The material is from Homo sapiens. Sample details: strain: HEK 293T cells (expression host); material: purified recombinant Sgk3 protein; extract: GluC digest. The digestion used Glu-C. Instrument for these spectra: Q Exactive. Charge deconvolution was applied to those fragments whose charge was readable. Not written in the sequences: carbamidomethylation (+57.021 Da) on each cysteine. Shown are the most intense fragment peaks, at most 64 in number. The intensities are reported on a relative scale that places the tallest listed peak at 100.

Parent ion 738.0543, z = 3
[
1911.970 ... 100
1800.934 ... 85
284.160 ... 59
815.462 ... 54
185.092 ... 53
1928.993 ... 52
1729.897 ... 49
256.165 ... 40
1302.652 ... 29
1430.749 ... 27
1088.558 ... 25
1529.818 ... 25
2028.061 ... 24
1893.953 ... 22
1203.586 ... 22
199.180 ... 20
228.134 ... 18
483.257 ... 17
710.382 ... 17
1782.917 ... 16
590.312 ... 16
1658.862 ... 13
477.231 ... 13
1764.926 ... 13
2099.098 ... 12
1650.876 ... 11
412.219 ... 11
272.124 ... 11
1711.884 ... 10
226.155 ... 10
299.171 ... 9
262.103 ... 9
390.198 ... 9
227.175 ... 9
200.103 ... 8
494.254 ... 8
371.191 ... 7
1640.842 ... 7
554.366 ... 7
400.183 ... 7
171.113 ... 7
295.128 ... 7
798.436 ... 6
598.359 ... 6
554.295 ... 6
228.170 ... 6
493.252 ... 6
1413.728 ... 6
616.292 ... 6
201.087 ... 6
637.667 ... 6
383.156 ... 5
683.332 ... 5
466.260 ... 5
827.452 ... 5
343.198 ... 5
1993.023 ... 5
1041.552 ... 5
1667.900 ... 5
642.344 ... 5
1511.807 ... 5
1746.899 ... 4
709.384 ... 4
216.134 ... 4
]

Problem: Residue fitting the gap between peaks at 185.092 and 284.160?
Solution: The step is 99.068; valine (V) has residue mass 99.068 and matches it.

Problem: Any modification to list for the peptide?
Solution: Yes, the peptide bears acetylation on the N-terminus.

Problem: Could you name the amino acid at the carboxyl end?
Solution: Glutamate, i.e. E.

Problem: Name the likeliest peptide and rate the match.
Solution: [+42.0106]-AAVQAAEVKVDGSEPKLSKNE
Probability correct: 99%
Runners-up: none close

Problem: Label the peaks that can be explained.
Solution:
AV internal: 171.11
b2: 185.09
QA internal: 200.10
AE internal: 201.09
SK internal: 216.13
PK internal: 226.16
VQ internal: 228.13
VK internal: 228.17
a3: 256.17
y2: 262.10
AAE internal: 272.12
b3: 284.16
AVQ internal: 299.17
KVD internal: 343.20
AAEV internal: 371.19
y3: 390.20
QAAE internal: 400.18
b4: 412.22
y4: 477.23
b5: 483.26
b6: 554.30
PKLSK internal: 554.37
y5: 590.31
b7: 683.33
y7-NH3: 798.44
y7: 815.46
y10: 1088.56
y11: 1203.59
y12: 1302.65
y13-NH3: 1413.73
y13: 1430.75
y14-H2O: 1511.81
y14: 1529.82
y15-H2O: 1640.84
y15: 1658.86
y16-H2O: 1711.88
y16: 1729.90
y17-H2O: 1782.92
y17: 1800.93
y18-NH3: 1911.97
y18: 1928.99
y19: 2028.06
y20: 2099.10